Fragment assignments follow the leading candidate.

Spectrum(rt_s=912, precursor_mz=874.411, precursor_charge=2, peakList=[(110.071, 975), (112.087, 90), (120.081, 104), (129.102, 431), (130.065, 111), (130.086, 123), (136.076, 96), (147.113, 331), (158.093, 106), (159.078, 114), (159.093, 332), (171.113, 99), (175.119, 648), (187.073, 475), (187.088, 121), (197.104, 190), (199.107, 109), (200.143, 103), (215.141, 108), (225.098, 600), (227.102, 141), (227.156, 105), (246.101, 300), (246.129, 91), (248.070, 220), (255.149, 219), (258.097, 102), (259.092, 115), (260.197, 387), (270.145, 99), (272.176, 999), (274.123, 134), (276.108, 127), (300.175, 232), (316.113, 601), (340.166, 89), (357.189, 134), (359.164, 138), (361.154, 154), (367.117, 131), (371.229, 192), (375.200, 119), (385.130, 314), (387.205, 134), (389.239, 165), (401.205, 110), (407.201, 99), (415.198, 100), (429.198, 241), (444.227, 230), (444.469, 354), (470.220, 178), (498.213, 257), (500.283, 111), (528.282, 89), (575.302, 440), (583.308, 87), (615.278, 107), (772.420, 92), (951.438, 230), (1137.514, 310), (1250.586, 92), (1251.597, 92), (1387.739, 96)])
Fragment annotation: 110.071: imm(H) | 112.087: imm(R-NH3) | 158.093: y1-NH3 | 159.093: imm(W) | 175.119: y1 | 197.104: a2 | 225.098: b2 | 357.189: y3-H2O | 361.154: internal SC(cam)L | 367.117: b3-H2O | 375.200: y3 | 385.130: b3 | 387.205: internal C(cam)LI | 470.220: a4 | 498.213: b4 | 500.283: internal LIWS | 951.438: y9 | 1137.514: y10
Peptide call: HSC(cam)LIWSTTSAEAER (firm)
Mods: carbamidomethylation on C3 | Elemental formula: C73H114N22O26S | Theoretical neutral mass: 1746.7995 Da | Bonds covered: 7 of 14 | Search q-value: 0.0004

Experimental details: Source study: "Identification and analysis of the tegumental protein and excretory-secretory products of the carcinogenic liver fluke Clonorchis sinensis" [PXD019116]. The study's record names Rattus norvegicus and Clonorchis sinensis. Experimental condition: time: adult stage. Enzyme used for proteolysis: trypsin. Mass spectrometer used: LTQ Orbitrap Elite.